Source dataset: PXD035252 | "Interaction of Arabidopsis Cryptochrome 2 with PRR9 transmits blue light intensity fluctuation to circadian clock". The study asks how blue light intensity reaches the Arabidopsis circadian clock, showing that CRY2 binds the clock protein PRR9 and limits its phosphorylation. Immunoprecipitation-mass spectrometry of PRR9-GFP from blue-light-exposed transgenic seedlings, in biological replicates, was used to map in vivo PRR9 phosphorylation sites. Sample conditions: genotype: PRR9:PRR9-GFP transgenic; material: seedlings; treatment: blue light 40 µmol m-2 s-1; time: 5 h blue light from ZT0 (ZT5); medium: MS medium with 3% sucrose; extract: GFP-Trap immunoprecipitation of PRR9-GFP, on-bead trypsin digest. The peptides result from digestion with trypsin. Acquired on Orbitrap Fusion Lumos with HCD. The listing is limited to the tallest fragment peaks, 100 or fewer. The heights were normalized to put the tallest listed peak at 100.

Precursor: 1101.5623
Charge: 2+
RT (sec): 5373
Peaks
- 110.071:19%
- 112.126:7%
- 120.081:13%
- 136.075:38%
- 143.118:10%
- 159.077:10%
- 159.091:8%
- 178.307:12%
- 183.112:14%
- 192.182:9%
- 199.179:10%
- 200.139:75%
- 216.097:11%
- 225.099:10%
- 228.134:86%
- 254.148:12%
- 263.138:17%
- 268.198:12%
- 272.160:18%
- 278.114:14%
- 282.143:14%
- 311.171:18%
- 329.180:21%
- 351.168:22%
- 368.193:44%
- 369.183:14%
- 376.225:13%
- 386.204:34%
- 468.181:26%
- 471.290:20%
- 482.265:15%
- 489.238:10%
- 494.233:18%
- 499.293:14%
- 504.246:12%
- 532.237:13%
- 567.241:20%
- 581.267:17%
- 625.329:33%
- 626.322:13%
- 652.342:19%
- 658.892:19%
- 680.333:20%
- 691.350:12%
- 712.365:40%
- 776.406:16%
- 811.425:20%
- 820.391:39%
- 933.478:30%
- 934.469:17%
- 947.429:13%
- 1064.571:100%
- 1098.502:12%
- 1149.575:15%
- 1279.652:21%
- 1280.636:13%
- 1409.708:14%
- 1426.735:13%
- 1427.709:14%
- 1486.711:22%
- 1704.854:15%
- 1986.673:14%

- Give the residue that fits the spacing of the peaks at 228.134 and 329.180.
  Observed 101.046, residue mass 101.048, matched to threonine (T).

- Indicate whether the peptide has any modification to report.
  None to report.

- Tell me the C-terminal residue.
  Residue: leucine or isoleucine (L/I).

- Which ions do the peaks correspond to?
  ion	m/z
y5	625.329
y6	712.365
y7	811.425
y10	1064.571
y12	1279.652
y13	1426.735
b2	228.134
b3	329.180
b4	386.204
b5	499.293
b7	776.406
y13-17	1409.708
b3-18	311.171
b4-18	368.193
b4-17	369.183
b5-17	482.265
a2	200.139
a5	471.290
TG internal	159.077
TN internal	216.097
SH internal	225.099
PGV internal	254.148
LTG internal	272.160
YN internal	278.114
SHNE internal	468.181
HNEI internal	494.233
immonium H	110.071
immonium F	120.081
immonium Y	136.075

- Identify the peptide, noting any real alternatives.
  NLTGIYNFTNPGVVSHNEIL, 0.99

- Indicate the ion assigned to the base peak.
  Assignment for m/z 1064.571: y10, i.e. the last 10 residues (PGVVSHNEIL), charge 1+.

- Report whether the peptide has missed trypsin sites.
  No site was missed.